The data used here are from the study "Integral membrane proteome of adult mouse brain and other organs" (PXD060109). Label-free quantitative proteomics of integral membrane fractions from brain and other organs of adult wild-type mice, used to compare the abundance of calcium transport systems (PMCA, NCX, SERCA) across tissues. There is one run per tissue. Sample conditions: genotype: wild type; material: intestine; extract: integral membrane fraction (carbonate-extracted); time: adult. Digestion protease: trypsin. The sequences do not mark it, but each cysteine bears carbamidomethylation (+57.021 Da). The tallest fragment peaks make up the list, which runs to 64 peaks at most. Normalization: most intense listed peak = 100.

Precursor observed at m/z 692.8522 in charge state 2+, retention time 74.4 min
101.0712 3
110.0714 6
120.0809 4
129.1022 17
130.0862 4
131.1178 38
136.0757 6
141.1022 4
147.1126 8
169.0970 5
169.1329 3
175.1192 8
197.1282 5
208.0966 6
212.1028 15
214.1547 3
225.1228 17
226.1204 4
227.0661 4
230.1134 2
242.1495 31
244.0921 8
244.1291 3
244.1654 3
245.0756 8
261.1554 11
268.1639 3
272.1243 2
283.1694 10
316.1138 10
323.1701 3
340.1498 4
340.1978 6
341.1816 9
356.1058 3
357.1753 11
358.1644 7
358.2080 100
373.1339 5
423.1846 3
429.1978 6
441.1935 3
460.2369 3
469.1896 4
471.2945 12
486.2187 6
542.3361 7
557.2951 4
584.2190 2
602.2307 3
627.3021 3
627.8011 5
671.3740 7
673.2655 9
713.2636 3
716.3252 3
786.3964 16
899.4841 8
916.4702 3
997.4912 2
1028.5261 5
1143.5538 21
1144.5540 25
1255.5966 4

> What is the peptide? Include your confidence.
LQDEIDEALPNK
ID confidence: 0.99
Alternatives: nothing close

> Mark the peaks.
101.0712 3 imm(Q)
110.0714 6 n/a
120.0809 4 n/a
129.1022 17 y1-H2O
130.0862 4 y1-NH3
131.1178 38 n/a
136.0757 6 n/a
141.1022 4 n/a
147.1126 8 y1
169.0970 5 n/a
169.1329 3 n/a
175.1192 8 n/a
197.1282 5 n/a
208.0966 6 n/a
212.1028 15 internal PN
214.1547 3 a2
225.1228 17 b2-NH3
226.1204 4 n/a
227.0661 4 internal DE-H2O
230.1134 2 n/a
242.1495 31 b2
244.0921 8 internal QD
244.1291 3 y2-NH3
244.1654 3 n/a
245.0756 8 internal DE
261.1554 11 y2
268.1639 3 n/a
272.1243 2 n/a
283.1694 10 n/a
316.1138 10 internal DEA
323.1701 3 n/a
340.1498 4 b3-NH3
340.1978 6 y3-H2O
341.1816 9 y3-NH3
356.1058 3 n/a
357.1753 11 b3
358.1644 7 n/a
358.2080 100 y3
373.1339 5 internal QDE
423.1846 3 n/a
429.1978 6 internal IDEA
441.1935 3 n/a
460.2369 3 n/a
469.1896 4 b4-NH3
471.2945 12 y4
486.2187 6 b4
542.3361 7 y5
557.2951 4 n/a
584.2190 2 n/a
602.2307 3 n/a
627.3021 3 y11-H2O(2+)
627.8011 5 y11-NH3(2+)
671.3740 7 y6
673.2655 9 n/a
713.2636 3 n/a
716.3252 3 n/a
786.3964 16 y7
899.4841 8 y8
916.4702 3 n/a
997.4912 2 n/a
1028.5261 5 y9
1143.5538 21 y10
1144.5540 25 y10 13C
1255.5966 4 n/a

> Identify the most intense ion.
The peak at m/z 358.2080 is the ion y3, which here means the last 3 residues (PNK), charge 1+.

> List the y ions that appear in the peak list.
y1, y2, y3, y4, y5, y6, y7, y8, y9 and y10.

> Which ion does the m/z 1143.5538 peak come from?
You are looking at y10 at m/z 1143.5538, which corresponds to the last 10 residues (DEIDEALPNK), charge 1+.

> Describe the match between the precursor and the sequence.
From the calculated m/z, 692.8514, an error of +1.2 ppm follows.